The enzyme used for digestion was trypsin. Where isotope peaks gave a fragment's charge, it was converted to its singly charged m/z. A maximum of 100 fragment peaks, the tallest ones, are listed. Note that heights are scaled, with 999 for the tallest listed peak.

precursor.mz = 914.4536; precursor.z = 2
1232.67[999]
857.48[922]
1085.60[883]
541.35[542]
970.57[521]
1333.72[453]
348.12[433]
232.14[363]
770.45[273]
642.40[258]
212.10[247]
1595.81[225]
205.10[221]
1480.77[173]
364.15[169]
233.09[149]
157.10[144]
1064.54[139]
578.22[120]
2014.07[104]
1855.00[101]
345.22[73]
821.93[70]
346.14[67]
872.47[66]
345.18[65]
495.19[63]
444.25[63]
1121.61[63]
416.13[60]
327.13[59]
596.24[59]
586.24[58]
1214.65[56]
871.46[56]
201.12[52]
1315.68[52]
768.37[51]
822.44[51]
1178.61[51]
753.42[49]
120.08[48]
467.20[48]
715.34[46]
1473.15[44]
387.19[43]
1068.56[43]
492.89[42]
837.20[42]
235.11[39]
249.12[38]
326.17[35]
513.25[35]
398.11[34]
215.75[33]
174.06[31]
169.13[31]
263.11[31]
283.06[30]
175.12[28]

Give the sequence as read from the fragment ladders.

Converting the precursor at m/z 914.4536 (2+) to neutral mass gives 1826.893 Da.

With water plus a proton (19.018) as the starting point, the y ladder from the C-terminus reads:
y1 175.12: +156.10 = R
y2 232.14: +57.02 = G
y3 345.22: +113.08 = L/I
y5 541.35: +196.13 = maybe P + V; order not shown
y6 642.40: +101.05 = T
y7 770.45: +128.05 = Q
y8 857.48: +87.03 = S
y9 970.57: +113.09 = L/I
y10 1085.60: +115.03 = D
y11 1232.67: +147.07 = F
y12 1333.72: +101.05 = T
y13 1480.77: +147.05 = F
y14 1595.81: +115.04 = D
Intact peptide (MH+) less the final y ion: 232.09 = maybe M + T; order not shown

b ladder (N-terminus first), start = proton (1.007):
b2 233.09: +232.08 = maybe M + T; order not shown
b3 348.12: +115.03 = D
b4 495.19: +147.07 = F
b5 596.24: +101.05 = T

Putting the steps together: [232.08]DFTFDLSQT[196.13]LGR. This is not a full sequence. L is written for L/I.

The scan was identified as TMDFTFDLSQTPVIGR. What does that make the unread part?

TM accounts for the 232.08 gap (calc. 232.088).
PV accounts for the 196.13 gap (calc. 196.121).
Whole peptide: calculated 1826.887 Da, measured 1826.893.

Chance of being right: 99%
Peak assignments: 1232.67: y11, 857.48: y8, 1085.60: y10, 541.35: y5, 970.57: y9, 1333.72: y12, 348.12: b3, 232.14: y2, 770.45: y7, 642.40: y6, 1595.81: y14, 205.10: a2, 1480.77: y13, 364.15: internal-DFT, 233.09: b2, 345.22: y3, 346.14: internal-DFT-18, 495.19: b4, 596.24: b5, 1214.65: y11-18, 201.12: internal-LS, 753.42: y7-17, 120.08: Imm-F, 467.20: a4, 1068.56: y10-17, 235.11: internal-DF-28, 249.12: internal-FT, 263.11: internal-DF, 175.12: y1